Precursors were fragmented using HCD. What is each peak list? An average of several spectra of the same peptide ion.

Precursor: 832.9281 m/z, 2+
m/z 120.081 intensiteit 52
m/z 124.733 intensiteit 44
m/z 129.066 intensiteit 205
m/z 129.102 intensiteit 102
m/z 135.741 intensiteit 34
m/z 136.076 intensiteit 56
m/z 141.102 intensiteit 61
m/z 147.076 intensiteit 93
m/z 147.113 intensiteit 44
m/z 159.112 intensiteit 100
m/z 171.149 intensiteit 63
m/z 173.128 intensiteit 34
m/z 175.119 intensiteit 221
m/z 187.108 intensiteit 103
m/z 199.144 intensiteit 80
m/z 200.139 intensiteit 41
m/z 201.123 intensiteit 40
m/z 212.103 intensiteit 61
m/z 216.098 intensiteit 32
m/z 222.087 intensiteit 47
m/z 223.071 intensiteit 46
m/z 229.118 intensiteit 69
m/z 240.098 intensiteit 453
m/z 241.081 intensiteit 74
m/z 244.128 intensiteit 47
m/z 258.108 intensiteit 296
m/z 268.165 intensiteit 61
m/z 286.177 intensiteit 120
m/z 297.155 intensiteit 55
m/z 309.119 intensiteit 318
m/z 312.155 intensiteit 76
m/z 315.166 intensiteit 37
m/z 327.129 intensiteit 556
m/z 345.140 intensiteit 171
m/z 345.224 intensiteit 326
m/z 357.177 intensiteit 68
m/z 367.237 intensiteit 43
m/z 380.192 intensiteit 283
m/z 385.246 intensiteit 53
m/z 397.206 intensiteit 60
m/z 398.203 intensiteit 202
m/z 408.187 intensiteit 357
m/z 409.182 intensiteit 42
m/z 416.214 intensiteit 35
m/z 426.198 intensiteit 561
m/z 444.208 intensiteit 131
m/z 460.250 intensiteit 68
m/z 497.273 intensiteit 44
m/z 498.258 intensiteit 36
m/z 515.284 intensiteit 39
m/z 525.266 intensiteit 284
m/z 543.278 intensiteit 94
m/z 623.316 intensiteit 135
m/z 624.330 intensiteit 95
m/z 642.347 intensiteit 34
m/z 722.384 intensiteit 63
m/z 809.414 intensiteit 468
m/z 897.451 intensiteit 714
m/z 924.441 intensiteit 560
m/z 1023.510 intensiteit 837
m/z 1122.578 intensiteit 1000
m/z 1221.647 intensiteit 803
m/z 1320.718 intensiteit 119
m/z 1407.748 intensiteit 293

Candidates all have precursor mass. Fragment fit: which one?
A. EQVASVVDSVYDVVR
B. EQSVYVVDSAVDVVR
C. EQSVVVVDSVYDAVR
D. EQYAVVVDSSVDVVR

Pick C, EQSVVVVDSVYDAVR.

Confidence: high
Fragment assignments: {"136.076": "immonium Y", "159.112": "int. SV-CO", "171.149": "int. VV-CO", "175.119": "y1", "187.108": "int. SV", "199.144": "int. VV", "216.098": "int. QS", "240.098": "b2-H2O", "241.081": "b2-NH3", "258.108": "b2", "268.165": "int. SVV-H2O", "286.177": "int. SVV", "297.155": "int. QSV-H2O", "315.166": "int. QSV", "327.129": "b3-H2O", "345.140": "b3", "345.224": "y3", "385.246": "int. SVVV", "416.214": "a4", "426.198": "b4-H2O", "444.208": "b4", "460.250": "y4", "515.284": "a5", "525.266": "b5-H2O", "543.278": "b5", "623.316": "y5", "624.330": "b6-H2O", "642.347": "b6", "722.384": "y6", "809.414": "y7", "924.441": "y8", "1023.510": "y9", "1122.578": "y10", "1221.647": "y11", "1320.718": "y12", "1407.748": "y13"}